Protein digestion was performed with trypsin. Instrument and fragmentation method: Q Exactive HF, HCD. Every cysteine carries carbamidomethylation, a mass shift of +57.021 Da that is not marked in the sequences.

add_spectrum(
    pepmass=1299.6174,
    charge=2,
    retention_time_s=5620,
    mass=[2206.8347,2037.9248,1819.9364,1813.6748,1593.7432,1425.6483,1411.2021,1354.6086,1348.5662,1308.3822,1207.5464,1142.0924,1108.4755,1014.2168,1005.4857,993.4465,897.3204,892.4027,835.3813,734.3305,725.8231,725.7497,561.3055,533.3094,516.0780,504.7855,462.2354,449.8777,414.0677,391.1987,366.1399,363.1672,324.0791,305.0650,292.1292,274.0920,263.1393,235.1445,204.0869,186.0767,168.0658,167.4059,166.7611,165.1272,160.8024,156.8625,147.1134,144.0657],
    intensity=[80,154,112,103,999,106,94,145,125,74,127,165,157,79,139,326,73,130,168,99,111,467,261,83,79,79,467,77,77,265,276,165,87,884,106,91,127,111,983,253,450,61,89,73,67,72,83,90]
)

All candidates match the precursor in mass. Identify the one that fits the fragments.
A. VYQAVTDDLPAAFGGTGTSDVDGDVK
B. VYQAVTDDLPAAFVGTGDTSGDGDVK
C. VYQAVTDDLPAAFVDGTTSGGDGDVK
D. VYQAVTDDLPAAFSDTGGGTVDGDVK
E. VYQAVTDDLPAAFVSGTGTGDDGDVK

Result: C, VYQAVTDDLPAAFVDGTTSGGDGDVK. Matched b and y ions per candidate: 12 for A, 13 for B, 16 for C, 12 for D and 13 for E.

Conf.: 99%
Peak annotations: 147.1134 y1, 235.1445 a2, 263.1393 b2, 292.1292 YQ internal, 363.1672 YQA internal, 391.1987 b3, 462.2354 b4, 533.3094 a5, 561.3055 b5, 734.3305 y8, 835.3813 y9, 892.4027 b8, 993.4465 y11, 1005.4857 b9, 1108.4755 y12, 1207.5464 y13, 1354.6086 y14, 1425.6483 y15, 1593.7432 y17, 2037.9248 y21